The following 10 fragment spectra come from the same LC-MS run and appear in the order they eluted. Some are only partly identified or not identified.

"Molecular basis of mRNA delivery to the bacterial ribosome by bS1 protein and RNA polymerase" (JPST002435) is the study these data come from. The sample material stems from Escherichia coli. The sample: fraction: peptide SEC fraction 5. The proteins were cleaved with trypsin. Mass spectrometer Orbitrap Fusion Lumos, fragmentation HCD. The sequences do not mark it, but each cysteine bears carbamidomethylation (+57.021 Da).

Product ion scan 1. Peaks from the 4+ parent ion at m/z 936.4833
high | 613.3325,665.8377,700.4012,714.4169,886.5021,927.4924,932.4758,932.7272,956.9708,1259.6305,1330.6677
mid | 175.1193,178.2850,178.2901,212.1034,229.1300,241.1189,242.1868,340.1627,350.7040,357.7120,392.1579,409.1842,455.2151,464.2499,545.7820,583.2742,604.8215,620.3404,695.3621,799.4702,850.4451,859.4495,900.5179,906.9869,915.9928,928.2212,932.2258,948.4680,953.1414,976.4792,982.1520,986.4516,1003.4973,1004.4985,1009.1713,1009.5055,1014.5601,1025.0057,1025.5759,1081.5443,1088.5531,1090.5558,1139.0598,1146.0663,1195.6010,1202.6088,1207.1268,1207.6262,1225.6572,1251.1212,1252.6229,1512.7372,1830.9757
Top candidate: KGGVNVAAGTGISNYINTIPVEEQPE(me)YPGNLELER
ID confidence: uncertain, 40%
Assigned peaks:
y1 175.12
y8 927.49
y8++ 464.25
y9 1090.56
y9++ 545.78
y11 1330.67
y11++ 665.84
y16++ 956.97
b12 1025.58
b15++ 695.36
b18++ 859.45
b19 1830.98
b19++ 915.99
b24++ 1207.13
y17-H2O++ 1004.50
b14-H2O++ 604.82
b18-H2O++ 850.45
b19-H2O++ 906.99
parent-NH3++++ 932.23
internal PVEE 455.22
internal PVEEQ 583.27
parent-NH3++++ isotope 932.48
parent-NH3++++ 2nd isotope 932.73
b24++ isotope 1207.63

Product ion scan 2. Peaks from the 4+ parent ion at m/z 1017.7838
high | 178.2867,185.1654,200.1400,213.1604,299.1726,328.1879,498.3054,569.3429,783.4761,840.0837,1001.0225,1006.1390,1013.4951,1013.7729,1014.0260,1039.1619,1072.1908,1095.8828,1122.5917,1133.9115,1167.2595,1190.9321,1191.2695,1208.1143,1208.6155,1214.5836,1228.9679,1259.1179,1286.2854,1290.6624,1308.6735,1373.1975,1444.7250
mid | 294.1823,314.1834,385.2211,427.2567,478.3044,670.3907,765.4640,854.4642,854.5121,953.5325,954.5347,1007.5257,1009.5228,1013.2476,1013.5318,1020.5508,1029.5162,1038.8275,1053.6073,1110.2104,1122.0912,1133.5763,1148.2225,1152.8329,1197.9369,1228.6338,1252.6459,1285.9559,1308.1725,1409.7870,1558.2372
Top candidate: AKNALATIAQAQE(me)ESLGDNKPADDLLNLEGVDRDLAFK
ID confidence: outside chance, 20%
Not ruled out: AKNALATIAQAQEE(me)SLGDNKPADDLLNLEGVDRDLAFK [outside chance, 20%]
Same sequence; the site is what is uncertain.
Assigned peaks (top candidate):
y2 294.18
y4 478.30
y9 1020.55
y18++ 1001.02
y20++ 1122.09
y22++ 1208.11
y24++ 1308.17
y28+++ 1029.52
y30+++ 1095.88
y31+++ 1133.58
y32+++ 1167.26
y33+++ 1190.93
y34+++ 1228.63
b2 200.14
b3 314.18
b4 385.22
b5 498.31
b6 569.34
b7 670.39
b8 783.48
b9 854.51
b11 1053.61
b8-H2O 765.46
parent-NH3++++ 1013.53
internal NAL 299.17
y20++ isotope 1122.59
y31+++ isotope 1133.91
y33+++ isotope 1191.27
y22++ isotope 1208.62
y34+++ isotope 1228.97
y24++ isotope 1308.67

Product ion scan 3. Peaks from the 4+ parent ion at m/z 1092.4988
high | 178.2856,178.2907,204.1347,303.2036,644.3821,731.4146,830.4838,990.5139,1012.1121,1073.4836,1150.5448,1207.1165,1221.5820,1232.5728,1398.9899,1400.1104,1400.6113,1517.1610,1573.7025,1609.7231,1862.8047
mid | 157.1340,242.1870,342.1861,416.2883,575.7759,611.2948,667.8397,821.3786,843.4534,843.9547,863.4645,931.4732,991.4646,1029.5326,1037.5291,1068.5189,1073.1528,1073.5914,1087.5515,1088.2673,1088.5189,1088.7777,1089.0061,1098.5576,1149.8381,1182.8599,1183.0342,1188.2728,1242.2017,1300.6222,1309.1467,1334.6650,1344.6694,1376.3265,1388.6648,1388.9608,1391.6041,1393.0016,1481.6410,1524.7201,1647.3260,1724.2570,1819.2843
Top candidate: no peptide assigned

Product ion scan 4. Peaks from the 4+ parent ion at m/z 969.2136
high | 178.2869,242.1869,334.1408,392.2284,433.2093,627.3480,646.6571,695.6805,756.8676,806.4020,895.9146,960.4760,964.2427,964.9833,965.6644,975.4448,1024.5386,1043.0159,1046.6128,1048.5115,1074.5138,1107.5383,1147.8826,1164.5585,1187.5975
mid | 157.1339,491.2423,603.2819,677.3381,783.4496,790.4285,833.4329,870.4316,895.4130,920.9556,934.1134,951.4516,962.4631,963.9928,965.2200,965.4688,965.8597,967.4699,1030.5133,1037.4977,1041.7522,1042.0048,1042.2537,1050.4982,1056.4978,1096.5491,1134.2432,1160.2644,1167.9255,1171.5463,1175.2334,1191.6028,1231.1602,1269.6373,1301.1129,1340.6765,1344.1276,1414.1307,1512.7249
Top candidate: DAFVQGEDIVLSEE(me)NEFPTQVGDASGTPHLSVGCVR
ID confidence: uncertain, 45%
Not ruled out: DAFVQGEDIVLSE(me)ENEFPTQVGDASGTPHLSVGCVR [uncertain, 45%]
Same sequence; the site is what is uncertain.
Assigned peaks (top candidate):
y4 491.24
y6 677.34
y7 790.43
y9 1024.54
y12 1269.64
y13 1340.68
y15 1512.72
y15++ 756.87
y16++ 806.40
y17++ 870.43
y18++ 920.96
y19+++ 646.66
y20++ 1043.02
y20+++ 695.68
y21++ 1107.54
y22++ 1164.56
y25++ 1344.13
y26+++ 934.11
y32+++ 1147.88
b3 334.14
b4 433.21
b9 975.44
b10 1074.51
b11 1187.60
y19-H2O++ 960.48
b10-H2O 1056.50

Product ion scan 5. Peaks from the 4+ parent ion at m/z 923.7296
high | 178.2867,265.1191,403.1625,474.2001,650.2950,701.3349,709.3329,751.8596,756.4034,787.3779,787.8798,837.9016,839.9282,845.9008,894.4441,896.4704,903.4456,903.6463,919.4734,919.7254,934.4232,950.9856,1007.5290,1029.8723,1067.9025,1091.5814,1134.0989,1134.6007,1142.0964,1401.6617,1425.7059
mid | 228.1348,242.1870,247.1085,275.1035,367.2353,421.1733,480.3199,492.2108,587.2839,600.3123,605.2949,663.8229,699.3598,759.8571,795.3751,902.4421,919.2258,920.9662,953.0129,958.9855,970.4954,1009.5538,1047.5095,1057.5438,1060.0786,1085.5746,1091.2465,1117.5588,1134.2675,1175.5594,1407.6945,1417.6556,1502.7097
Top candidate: EYQAIE(me)QLAEHVPGVLLLTATPEQLGMESHFAR
ID confidence: uncertain, 45%
Not ruled out: EYQAIEQLAE(me)HVPGVLLLTATPEQLGMESHFAR [uncertain, 40%]
Same sequence; the site is what is uncertain.
Assigned peaks (top candidate):
y8 934.42
y9 1047.51
y10 1175.56
y12 1401.66
y12++ 701.33
y13 1502.71
y13++ 751.86
y14++ 787.38
y15++ 837.90
y16++ 894.44
y17++ 950.99
y18++ 1007.53
y20++ 1085.57
y21++ 1134.10
y21+++ 756.40
y28+++ 1029.87
y30+++ 1091.25
b3 421.17
b4 492.21
b5 605.29
b11++ 663.82
b12 1425.71
b15++ 839.93
b16++ 896.47
b17++ 953.01
b18++ 1009.55
b19++ 1060.08
b2-H2O 275.10
b3-H2O 403.16
b4-H2O 474.20
b5-H2O 587.28
b12-H2O 1407.69
a2 265.12
parent-H2O++++ 919.23
parent-NH3++++ 919.47
internal PGVL 367.24
internal PGVLL 480.32
y14++ isotope 787.88
parent-NH3++++ isotope 919.73
y30+++ isotope 1091.58
y21++ isotope 1134.60

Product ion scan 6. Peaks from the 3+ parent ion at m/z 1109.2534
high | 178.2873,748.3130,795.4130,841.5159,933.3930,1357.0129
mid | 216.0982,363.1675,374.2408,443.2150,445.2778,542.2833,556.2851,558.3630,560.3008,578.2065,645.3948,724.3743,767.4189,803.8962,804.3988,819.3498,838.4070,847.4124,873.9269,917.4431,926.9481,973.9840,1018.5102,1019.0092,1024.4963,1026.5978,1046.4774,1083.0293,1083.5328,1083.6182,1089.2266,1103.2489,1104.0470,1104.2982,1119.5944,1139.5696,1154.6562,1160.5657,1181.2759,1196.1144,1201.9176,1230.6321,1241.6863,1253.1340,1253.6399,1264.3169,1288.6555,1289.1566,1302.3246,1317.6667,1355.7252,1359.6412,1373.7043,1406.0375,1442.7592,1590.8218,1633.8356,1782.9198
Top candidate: GIEEVGP(ox)NNVPYIVATITSNSAGGQPVSLANLK
ID confidence: outside chance, 15%
Not ruled out: GIEEVGPNNVP(ox)YIVATITSNSAGGQPVSLANLK [outside chance, 15%]
Same sequence; the site is what is uncertain.
Assigned peaks (top candidate):
y3 374.24
y4 445.28
y5 558.36
y6 645.39
y8 841.52
y10 1026.60
y11 1083.62
y12 1154.66
y13 1241.69
y14 1355.73
y15 1442.76
b17 1782.92
parent-H2O+++ 1103.25

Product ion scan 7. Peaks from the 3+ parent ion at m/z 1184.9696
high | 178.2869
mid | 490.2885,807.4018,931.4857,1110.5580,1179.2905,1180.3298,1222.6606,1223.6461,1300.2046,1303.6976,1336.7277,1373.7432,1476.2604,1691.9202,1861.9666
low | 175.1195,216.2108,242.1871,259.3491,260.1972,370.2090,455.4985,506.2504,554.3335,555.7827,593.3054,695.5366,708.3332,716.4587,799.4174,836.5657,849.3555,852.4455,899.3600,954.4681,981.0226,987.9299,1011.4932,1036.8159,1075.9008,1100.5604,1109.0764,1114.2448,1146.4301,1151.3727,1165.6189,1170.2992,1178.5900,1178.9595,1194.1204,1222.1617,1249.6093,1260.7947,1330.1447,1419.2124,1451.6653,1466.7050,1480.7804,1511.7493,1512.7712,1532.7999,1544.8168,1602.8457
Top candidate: VLDHQDVFGVLLQQVGTTGEIHDYTALISE(me)LK
ID confidence: probable, 85%
Calculated monoisotopic mass: 3551.8512 Da | Precursor mass error: +10.1 ppm | Share of listed intensity explained: 50% | Backbone bonds with an ion: 20 of 31
Assigned peaks:
y2 260.20
y4 490.29
y6 716.46
y11 1303.70
y14 1602.85
y15++ 852.45
y17 1861.97
y17++ 931.49
y18++ 981.02
y20++ 1109.08
y21++ 1165.62
y22++ 1222.16
y24++ 1300.20
y25++ 1373.74
y27++ 1480.78
y28++ 1544.82
y29+++ 1075.90
y30+++ 1114.24
b5 593.31
b6 708.33
b7 807.40
b8 954.47
b9 1011.49
b9++ 506.25
b10 1110.56
b10++ 555.78
b11 1223.65
b12 1336.73
b15 1691.92
b22++ 1194.12
b26++ 1419.21
y2-H2O 242.19
y20-NH3++ 1100.56
parent-H2O+++ 1178.96
parent-NH3+++ 1179.29
internal LQQ 370.21
y22++ isotope 1222.66

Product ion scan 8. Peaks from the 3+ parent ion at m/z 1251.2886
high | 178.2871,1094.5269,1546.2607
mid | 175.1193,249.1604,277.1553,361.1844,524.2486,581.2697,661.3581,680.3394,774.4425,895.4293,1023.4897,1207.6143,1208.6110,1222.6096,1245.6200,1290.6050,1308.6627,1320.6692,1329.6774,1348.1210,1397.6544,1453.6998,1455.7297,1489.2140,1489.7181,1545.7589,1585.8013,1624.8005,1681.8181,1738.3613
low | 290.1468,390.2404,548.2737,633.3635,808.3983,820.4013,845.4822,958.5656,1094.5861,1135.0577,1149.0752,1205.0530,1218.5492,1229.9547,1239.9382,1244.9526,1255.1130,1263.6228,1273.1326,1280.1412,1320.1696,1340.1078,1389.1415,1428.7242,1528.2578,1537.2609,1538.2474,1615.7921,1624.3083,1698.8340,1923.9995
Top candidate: YLLDGVIALVDAVHADEQMN(deam)QFTIAQSQVGYADR
ID confidence: uncertain, 50%
Not ruled out: YLLDGVIALVDAVHADEQMNQ(deam)FTIAQSQVGYADR [outside chance, 20%]; YLLDGVIALVDAVHADEQ(deam)MNQFTIAQSQVGYADR [outside chance, 10%]
Same sequence; the site is what is uncertain.
Assigned peaks (top candidate):
y1 175.12
y2 290.15
y3 361.18
y4 524.25
y5 581.27
y6 680.34
y7 808.40
y8 895.43
y9 1023.49
y10 1094.53
y11 1207.61
y12 1308.66
y13 1455.73
y15 1698.83
y23++ 1290.61
y24++ 1348.12
y25++ 1397.65
y27++ 1489.72
y28++ 1546.26
y30++ 1624.31
y31++ 1681.82
y32++ 1738.36
b2 277.16
b3 390.24
b6 661.36
b7 774.44
b8 845.48
b9 958.57
b21++ 1149.08
b22++ 1222.61
b23++ 1273.13
b24++ 1329.68
y25-NH3++ 1389.14
y28-H2O++ 1537.26
y30-NH3++ 1615.79
b24-H2O++ 1320.67
b28-NH3++ 1528.26
a2 249.16
a6 633.36
parent-NH3+++ 1245.62
y11 isotope 1208.61
y30++ isotope 1624.80

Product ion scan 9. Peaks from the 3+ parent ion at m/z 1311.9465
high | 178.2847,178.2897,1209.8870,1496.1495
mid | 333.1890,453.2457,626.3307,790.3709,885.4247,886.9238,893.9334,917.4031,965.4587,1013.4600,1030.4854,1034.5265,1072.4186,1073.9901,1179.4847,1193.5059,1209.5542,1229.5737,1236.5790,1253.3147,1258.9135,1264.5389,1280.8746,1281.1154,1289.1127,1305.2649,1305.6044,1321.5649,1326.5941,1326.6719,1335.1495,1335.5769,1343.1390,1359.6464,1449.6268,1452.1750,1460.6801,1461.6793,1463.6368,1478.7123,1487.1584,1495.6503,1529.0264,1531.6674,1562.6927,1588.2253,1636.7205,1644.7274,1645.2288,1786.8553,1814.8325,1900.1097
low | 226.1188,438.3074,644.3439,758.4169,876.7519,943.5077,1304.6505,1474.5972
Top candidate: LSNDELNMLGEM(ox)IGEQDIEPLLQAANSDSE(me)DAQSAR
ID confidence: outside chance, 25%
Not ruled out: LSNDELNMLGEM(ox)IGEQDIEPLLQAANSDSED(me)AQSAR [outside chance, 10%]
Same sequence; the site is what is uncertain.
Assigned peaks (top candidate):
y3 333.19
y7 790.37
y11 1193.51
y12 1264.54
y13 1335.58
y14 1463.64
y17 1786.86
y17++ 893.93
y23++ 1229.57
b8 917.40
b9 1030.49
y17-NH3++ 885.42
b9-NH3 1013.46
b15-H2O 1644.73

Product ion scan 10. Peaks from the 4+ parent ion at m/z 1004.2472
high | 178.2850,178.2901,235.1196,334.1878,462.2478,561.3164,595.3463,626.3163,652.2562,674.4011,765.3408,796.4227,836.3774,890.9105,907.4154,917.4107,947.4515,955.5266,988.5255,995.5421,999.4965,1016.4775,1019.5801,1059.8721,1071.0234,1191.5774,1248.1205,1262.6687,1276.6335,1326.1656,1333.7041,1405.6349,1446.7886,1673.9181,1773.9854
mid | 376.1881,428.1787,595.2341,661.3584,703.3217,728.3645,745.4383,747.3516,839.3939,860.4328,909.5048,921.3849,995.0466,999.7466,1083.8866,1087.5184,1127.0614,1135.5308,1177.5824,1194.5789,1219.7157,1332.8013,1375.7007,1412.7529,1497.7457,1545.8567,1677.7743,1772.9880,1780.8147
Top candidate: ELEAAMRDDTILVSIMHVNNEIGVVQDIAAIGEMCR isolated at M+1
ID confidence: uncertain, 60%
Not ruled out: ELEAAMRDDTILVSIMHVNNEIGVVQ(deam)DIAAIGEMCR [outside chance, 30%]
Deamidation and a 13C precursor both add about 1 Da.
Assigned peaks (top candidate):
y4 595.23
y5 652.26
y6 765.34
y7 836.38
y8 907.42
y10 1135.53
b20++ 1127.06
b21++ 1191.58
b22++ 1248.12
b23++ 1276.63
b24++ 1326.17
b25++ 1375.70
b29+++ 1059.87
parent-H2O++++ 999.50
parent-NH3++++ 999.75